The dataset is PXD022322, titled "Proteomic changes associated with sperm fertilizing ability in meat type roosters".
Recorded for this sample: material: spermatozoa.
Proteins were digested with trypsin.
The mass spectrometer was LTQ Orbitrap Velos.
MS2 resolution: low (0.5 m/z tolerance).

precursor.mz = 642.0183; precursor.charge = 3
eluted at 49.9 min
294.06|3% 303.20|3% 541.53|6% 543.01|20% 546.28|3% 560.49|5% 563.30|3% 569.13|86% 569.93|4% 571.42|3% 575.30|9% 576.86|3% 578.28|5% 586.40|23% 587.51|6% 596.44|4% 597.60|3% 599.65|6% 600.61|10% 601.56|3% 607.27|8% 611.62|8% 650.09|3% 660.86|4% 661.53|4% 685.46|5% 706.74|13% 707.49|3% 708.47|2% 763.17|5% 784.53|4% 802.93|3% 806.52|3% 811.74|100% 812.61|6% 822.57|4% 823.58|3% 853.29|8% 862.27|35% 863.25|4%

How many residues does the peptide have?
18 residues in total.

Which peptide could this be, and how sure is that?
SNTPILVDGKDVVPEVNK
Match confidence: 0.99

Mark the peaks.
ion	m/z
b(3)	303.20
y(10)^2	543.01
y(16)^3	575.30
y(5)	586.40
y(5) 13C	587.51
y(11)^2	600.61
y(12)^2	650.09
y(6)	685.46
y(13)^2	706.74
b(7)-H2O	707.49
y(14)^2	763.17
y(7)	784.53
y(15)^2	811.74
b(8)-H2O	822.57
y(16)^2	862.27

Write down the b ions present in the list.
b3.

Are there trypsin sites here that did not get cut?
missed=1; after K10.